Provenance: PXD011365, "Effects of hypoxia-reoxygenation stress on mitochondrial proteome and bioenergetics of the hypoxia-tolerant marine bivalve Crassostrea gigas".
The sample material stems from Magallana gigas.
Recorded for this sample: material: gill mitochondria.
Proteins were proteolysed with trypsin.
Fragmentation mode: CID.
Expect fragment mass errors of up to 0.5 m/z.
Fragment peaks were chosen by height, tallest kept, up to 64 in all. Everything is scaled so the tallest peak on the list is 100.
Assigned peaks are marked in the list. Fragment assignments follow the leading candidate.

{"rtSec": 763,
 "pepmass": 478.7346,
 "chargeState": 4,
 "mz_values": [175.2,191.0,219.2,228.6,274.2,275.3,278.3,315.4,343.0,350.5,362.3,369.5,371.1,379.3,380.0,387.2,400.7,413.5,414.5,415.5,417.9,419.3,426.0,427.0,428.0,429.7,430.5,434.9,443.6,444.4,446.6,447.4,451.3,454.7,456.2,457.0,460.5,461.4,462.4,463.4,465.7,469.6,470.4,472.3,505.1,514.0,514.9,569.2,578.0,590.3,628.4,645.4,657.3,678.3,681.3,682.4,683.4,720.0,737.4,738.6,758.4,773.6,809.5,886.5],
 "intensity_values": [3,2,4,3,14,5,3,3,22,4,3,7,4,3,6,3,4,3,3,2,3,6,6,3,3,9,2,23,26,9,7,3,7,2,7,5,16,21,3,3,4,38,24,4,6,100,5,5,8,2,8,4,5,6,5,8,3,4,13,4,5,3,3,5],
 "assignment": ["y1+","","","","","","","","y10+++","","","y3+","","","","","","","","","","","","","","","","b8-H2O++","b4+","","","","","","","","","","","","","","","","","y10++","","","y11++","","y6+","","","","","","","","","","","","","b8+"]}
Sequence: AKNETLTQPETAGDSHGR
Confidence: firm, 99%
Error: +0.6 ppm; Precursor neutral mass: 1910.909 Da